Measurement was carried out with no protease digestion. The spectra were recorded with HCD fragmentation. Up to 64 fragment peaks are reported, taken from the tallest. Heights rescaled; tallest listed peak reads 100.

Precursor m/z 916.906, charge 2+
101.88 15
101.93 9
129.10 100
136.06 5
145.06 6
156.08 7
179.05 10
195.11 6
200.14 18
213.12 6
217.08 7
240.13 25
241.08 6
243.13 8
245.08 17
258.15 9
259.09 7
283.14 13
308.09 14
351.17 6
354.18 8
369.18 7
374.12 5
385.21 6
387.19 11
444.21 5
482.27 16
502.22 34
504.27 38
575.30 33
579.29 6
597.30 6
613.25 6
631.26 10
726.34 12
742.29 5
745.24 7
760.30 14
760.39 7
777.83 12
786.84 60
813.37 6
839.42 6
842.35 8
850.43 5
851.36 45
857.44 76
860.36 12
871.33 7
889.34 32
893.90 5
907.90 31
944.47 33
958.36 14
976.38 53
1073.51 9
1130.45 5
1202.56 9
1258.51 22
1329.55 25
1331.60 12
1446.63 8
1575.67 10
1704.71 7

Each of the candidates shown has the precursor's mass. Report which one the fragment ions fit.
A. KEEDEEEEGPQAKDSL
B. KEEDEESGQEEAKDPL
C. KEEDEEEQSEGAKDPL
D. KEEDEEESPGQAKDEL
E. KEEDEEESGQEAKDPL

D = KEEDEEESPGQAKDEL. The counts of b and y ions that match are 14 for A, 12 for B, 14 for C, 23 for D and 16 for E.

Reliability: 0.99
Peak annotations:
200.14,internal-AK
217.08,internal-ES
240.13,b2-H2O
241.08,internal-EE-H2O
243.13,y2-H2O
245.08,internal-ED
258.15,b2
259.09,internal-EE
283.14,internal-PGQ
354.18,internal-PGQA
369.18,b3-H2O
374.12,internal-EED
387.19,b3
444.21,internal-AKDE
482.27,internal-PGQAK
502.22,b4
504.27,y4
575.30,y5
597.30,internal-PGQAKD
613.25,b5-H2O
631.26,b5
742.29,b6-H2O
760.30,b6
760.39,y7
777.83,b14-H2O^2
786.84,b14^2
839.42,y8-H2O
842.35,b15-H2O^2
851.36,b15^2
857.44,y8
871.33,b7-H2O
889.34,b7
907.90,prec-H2O^2
944.47,y9
958.36,b8-H2O
976.38,b8
1073.51,y10
1130.45,b10
1202.56,y11
1258.51,b11
1329.55,b12
1331.60,y12
1446.63,y13
1575.67,y14
1704.71,y15